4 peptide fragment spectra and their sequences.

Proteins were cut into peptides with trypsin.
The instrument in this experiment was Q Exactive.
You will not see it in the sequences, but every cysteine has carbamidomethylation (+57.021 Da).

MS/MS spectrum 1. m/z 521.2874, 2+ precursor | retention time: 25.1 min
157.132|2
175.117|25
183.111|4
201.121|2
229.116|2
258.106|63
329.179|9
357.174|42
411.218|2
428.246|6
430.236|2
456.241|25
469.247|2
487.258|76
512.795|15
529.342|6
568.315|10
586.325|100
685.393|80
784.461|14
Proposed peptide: GAEVVVGTPGR
Confidence: near certain, 99%
Peak labels:
y1	175.117
y4	430.236
y5	487.258
y6	586.325
y7	685.393
y8	784.461
b3	258.106
b4	357.174
b5	456.241
y5-H2O	469.247
y6-H2O	568.315
a4	329.179
a5	428.246
internal-EV-CO	201.121
internal-EV	229.116

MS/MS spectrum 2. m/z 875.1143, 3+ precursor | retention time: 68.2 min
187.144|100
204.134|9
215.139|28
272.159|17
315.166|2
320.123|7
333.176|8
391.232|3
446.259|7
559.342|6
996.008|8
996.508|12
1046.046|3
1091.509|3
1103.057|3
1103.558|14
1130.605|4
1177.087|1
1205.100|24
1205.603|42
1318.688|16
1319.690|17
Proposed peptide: TLGFDVSTFSHISTGGGASLELLEGK
Confidence: very likely, 90%
Peak labels:
y2	204.134
y3	333.176
y4	446.259
y5	559.342
y12	1130.605
y14	1318.688
y20²⁺	996.008
y22²⁺	1103.057
y24²⁺	1205.100
b2	215.139
b3	272.159
y3-H2O	315.166
a2	187.144
internal-GFD	320.123
y20²⁺ 13C	996.508
y24²⁺ 13C	1205.603
y14 13C	1319.690

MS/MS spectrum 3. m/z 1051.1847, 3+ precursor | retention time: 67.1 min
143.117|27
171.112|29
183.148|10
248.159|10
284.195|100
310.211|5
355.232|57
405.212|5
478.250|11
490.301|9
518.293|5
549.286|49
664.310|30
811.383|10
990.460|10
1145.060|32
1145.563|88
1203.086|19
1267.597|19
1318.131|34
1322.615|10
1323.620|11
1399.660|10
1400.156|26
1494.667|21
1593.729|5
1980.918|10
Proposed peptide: GILAYTEDPIVSADIVGDSHSSIFDATETK
Confidence: very likely, 90%
Peak labels:
y2	248.159
y4	478.250
y5	549.286
y6	664.310
y7	811.383
y12	1322.615
y14	1494.667
y15	1593.729
y19²⁺	990.460
y22²⁺	1145.060
b2	171.112
b3	284.195
b4	355.232
b5	518.293
a2	143.117
a5	490.301
internal-PIV	310.211
y12 13C	1323.620

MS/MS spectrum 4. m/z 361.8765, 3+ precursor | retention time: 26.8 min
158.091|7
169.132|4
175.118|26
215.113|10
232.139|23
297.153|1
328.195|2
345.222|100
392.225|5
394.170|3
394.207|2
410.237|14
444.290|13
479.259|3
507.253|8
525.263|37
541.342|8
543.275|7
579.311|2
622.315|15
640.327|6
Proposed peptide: EGKLDPVIGR
Confidence: very likely, 90%
Peak labels:
y1	175.118
y2	232.139
y3	345.222
y4	444.290
y5	541.342
b5	543.275
b6	640.327
y1-NH3	158.091
y2-NH3	215.113
y3-NH3	328.195
b3-H2O	297.153
b4-H2O	410.237
b5-H2O	525.263
b6-H2O	622.315